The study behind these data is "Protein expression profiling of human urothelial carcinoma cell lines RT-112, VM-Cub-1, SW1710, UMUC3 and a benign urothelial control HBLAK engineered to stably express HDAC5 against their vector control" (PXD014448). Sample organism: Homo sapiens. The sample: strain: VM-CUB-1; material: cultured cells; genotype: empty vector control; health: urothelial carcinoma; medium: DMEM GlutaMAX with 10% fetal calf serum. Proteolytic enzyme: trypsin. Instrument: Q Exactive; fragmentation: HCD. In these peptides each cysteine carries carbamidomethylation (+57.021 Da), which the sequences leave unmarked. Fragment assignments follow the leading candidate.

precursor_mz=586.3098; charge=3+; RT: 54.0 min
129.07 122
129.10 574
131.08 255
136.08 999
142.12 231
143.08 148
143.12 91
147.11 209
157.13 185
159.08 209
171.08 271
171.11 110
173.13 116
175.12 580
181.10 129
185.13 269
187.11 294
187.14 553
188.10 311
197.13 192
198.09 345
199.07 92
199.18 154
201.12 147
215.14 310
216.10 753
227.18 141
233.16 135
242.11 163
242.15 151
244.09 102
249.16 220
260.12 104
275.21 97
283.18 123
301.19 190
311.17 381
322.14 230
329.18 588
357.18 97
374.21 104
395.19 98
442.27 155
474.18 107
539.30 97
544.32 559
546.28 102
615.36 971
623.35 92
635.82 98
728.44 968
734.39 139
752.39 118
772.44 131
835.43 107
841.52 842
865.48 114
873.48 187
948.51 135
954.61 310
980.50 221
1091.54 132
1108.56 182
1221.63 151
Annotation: 136.08 [Y immonium], 129.10 [y1-18], 187.14 [a2], 215.14 [b2], 322.14 [internal SAY], 980.50 [y8], 147.11 [y1], 197.13 [b2-18], 1108.56 [y9], 242.11 [internal TSA-18], 734.39 [y6-18], 1091.54 [y9-17], 752.39 [y6], 865.48 [y7], 260.12 [internal TSA], 546.28 [y9-17^2+], 275.21 [y2], 623.35 [y5]
ID: ITSAYLQDIENAYKK
Certainty: 0.99
Monoisotopic mass: 1755.9043 Da
Cleavages seen: 8 of 14
Protein: NADH dehydrogenase [ubiquinone] 1 alpha subcomplex subunit 10, mitochondrial (NDUFA10, O95299)
Observed mass: 1755.908 Da
Residues the ladder does not order: I1-T2, S3-L6, N11-Y13
Likely co-fragmented peptide: NTLLIAGLQAR (2+), giving 175.12 [y1], 216.10 [b2], 329.18 [b3], 374.21 [y3], 442.27 [b4], 544.32 [y5], 615.36 [y6], 728.44 [y7], 841.52 [y8], 954.61 [y9]